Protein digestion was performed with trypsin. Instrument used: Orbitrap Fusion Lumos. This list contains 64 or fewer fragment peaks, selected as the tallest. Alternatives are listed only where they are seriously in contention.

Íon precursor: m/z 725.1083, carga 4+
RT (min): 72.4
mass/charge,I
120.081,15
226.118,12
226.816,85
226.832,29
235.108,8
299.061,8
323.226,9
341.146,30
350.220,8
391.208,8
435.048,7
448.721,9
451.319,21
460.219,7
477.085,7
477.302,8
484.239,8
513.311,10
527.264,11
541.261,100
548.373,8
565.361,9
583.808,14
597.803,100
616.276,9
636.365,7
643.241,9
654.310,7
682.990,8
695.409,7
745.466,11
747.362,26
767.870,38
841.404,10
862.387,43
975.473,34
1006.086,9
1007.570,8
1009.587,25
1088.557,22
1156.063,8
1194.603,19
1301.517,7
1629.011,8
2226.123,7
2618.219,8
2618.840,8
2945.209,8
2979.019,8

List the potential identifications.
(tmtpro)-AHHMDANLPQDFQILDSEDQLR (prob. 0.99)

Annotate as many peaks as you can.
{"immonium F": 120.081, "int. PQ": 226.118, "int. PQD": 341.146, "b4++": 391.208, "b5++": 448.721, "b6++": 484.239, "b2": 513.311, "b7++": 541.261, "b8++": 597.803, "y6": 747.362, "b11++": 767.870, "b12++": 841.404, "y7": 862.387, "y8": 975.473, "y9": 1088.557, "b8": 1194.603}

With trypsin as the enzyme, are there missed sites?
No, none.